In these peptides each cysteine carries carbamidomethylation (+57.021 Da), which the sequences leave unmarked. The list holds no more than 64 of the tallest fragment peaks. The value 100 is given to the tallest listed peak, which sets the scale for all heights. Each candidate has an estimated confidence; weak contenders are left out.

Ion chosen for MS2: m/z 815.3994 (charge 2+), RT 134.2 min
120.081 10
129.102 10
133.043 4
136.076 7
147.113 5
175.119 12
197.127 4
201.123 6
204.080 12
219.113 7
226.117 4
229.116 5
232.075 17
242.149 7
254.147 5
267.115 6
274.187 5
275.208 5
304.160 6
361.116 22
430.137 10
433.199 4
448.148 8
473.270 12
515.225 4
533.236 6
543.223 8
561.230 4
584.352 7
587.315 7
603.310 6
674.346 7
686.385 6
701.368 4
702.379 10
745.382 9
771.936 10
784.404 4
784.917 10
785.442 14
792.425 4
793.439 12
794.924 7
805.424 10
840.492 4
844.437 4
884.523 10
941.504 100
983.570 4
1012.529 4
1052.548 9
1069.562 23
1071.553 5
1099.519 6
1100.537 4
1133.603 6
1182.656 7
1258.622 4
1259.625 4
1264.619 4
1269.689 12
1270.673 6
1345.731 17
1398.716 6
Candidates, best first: {"CAESLQPVAAAVEER": "very strong"}
Elemental formula: C67H112N20O25S
Error: +0.9 ppm
Measured neutral mass: 1628.784 Da
Residues whose order the peaks leave open: C1-A2, P7-V8, A11-V12
Marked peaks:
120.081 10 unknown
129.102 10 unknown
133.043 4 a1
136.076 7 unknown
147.113 5 unknown
175.119 12 y1
197.127 4 int(PV)
201.123 6 int(SL)
204.080 12 a2
219.113 7 unknown
226.117 4 int(QP)
229.116 5 int(VE)
232.075 17 b2
242.149 7 int(LQ)
254.147 5 unknown
267.115 6 unknown
274.187 5 unknown
275.208 5 unknown
304.160 6 y2
361.116 22 b3
430.137 10 b4-H2O
433.199 4 y3
448.148 8 b4
473.270 12 unknown
515.225 4 unknown
533.236 6 a5
543.223 8 b5-H2O
561.230 4 b5
584.352 7 unknown
587.315 7 unknown
603.310 6 y5
674.346 7 y6
686.385 6 unknown
701.368 4 unknown
702.379 10 unknown
745.382 9 y7
771.936 10 unknown
784.404 4 unknown
784.917 10 unknown
785.442 14 unknown
792.425 4 unknown
793.439 12 unknown
794.924 7 unknown
805.424 10 unknown
840.492 4 unknown
844.437 4 unknown
884.523 10 unknown
941.504 100 y9
983.570 4 unknown
1012.529 4 unknown
1052.548 9 unknown
1069.562 23 y10
1071.553 5 unknown
1099.519 6 unknown
1100.537 4 unknown
1133.603 6 unknown
1182.656 7 y11
1258.622 4 unknown
1259.625 4 unknown
1264.619 4 unknown
1269.689 12 y12
1270.673 6 unknown
1345.731 17 unknown
1398.716 6 y13

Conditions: Taxon: Homo sapiens. The sample: strain: LoVo. Enzyme used for proteolysis: trypsin. Which fragmentation method? HCD.